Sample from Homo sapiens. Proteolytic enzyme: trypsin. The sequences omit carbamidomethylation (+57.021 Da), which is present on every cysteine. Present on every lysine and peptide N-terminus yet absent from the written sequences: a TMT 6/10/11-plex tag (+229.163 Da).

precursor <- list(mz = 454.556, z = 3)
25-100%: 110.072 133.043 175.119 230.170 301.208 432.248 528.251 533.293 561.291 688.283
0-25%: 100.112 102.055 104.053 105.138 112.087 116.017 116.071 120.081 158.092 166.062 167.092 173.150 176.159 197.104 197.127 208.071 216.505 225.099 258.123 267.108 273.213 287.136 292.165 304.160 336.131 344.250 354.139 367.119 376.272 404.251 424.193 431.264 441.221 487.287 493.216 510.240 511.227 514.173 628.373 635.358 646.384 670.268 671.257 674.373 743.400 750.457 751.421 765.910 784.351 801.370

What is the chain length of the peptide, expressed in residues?
The peptide has 9 residues.

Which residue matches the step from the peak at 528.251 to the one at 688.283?
A difference of 160.032 is observed; it matches cysteine (C) with carbamidomethylation, residue mass 160.031.

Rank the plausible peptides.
{"AMELCSHER": 0.99}

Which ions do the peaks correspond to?
ion	m/z
E immonium	102.055
M immonium	104.053
H immonium	110.072
R-NH3 immonium	112.087
C(cam) immonium	133.043
y1-NH3	158.092
y1	175.119
internal SH-CO	197.104
internal SH	225.099
intact tag	230.170
internal HE	267.108
a1	273.213
y2-NH3	287.136
b1	301.208
y2	304.160
y5-NH3++	336.131
internal SHE	354.139
a2	404.251
y3-NH3	424.193
b2	432.248
y3	441.221
y4-H2O	510.240
y4-NH3	511.227
internal CSHE	514.173
y4	528.251
a3	533.293
b3	561.291
a4	646.384
y5-H2O	670.268
y5-NH3	671.257
b4	674.373
y5	688.283
y6	801.370

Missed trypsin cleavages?
Count: 0.

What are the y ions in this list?
y1, y2, y3, y4, y5 and y6.

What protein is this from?
Serine/threonine-protein kinase/endoribonuclease IRE1 (ERN1, O75460), residues 947 to 955.

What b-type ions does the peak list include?
b1, b2, b3 and b4.